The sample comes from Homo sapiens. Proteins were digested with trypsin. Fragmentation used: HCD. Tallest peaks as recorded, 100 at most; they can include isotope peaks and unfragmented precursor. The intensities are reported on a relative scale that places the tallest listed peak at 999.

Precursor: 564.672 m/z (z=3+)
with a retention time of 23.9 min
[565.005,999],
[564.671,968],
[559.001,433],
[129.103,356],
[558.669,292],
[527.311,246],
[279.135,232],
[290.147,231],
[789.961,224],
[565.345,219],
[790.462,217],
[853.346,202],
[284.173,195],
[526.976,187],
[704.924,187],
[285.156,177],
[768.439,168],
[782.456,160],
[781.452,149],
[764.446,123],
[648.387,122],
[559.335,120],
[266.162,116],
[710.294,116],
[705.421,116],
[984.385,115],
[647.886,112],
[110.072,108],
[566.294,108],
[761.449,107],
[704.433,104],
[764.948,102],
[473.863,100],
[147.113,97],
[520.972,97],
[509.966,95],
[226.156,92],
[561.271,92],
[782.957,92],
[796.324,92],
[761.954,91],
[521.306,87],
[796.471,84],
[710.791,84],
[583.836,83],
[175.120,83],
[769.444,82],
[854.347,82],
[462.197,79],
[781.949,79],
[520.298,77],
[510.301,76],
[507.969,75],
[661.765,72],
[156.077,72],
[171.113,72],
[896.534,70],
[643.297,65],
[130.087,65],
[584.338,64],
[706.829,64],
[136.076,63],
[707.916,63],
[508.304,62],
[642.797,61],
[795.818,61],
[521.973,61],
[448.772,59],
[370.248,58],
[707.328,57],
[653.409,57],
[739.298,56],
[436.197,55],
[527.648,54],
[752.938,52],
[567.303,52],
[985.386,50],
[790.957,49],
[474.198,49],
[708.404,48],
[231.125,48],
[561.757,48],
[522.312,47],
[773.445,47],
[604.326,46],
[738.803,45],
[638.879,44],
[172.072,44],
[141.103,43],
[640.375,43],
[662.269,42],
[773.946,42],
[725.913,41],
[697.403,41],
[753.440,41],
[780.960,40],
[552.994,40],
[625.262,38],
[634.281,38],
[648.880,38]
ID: LGNLKNGVKDIQKHK, 99%
Molecular formula: C74H130N24O21
Theoretical neutral mass: 1690.9842 Da
Bonds covered: 12 of 14
From protein: cGMP-dependent protein kinase 1 (PRKG1, Q13976)
Organism: Homo sapiens
Neutral mass: 1690.994 Da
Annotation:
565.005: prec+++ isotope
564.671: prec+++
559.001: prec-NH3+++
129.103: y1-H2O
558.669: prec-H2O+++
527.311: y14+++ isotope
789.961: y14++
790.462: y14++ isotope
284.173: y2
526.976: y14+++
704.924: b13++
285.156: b3
768.439: y6
781.452: y14-NH3++
764.446: b14-H2O++
648.387: y11++ isotope
559.335: prec-NH3+++ isotope
266.162: y2-H2O
705.421: b13++ isotope
647.886: y11++
110.072: Imm-H
761.449: y13++
704.433: y12++
764.948: b14-H2O++ isotope
147.113: y1
761.954: y13++ isotope
796.471: b8
583.836: y10++
769.444: y6 isotope
781.949: y14-NH3++ isotope
520.298: b10++
507.969: y13+++
171.113: b2
896.534: y7
130.087: y1-NH3
584.338: y10++ isotope
508.304: y13+++ isotope
448.772: y7++
370.248: internal IQK
653.409: y5
527.648: y14+++ 2nd isotope
752.938: y13-NH3++
790.957: y14++ 2nd isotope
773.445: b14++
638.879: y11-H2O++
172.072: internal GN
640.375: b6
773.946: b14++ isotope
697.403: b7
753.440: y13-NH3++ isotope
780.960: y14-H2O++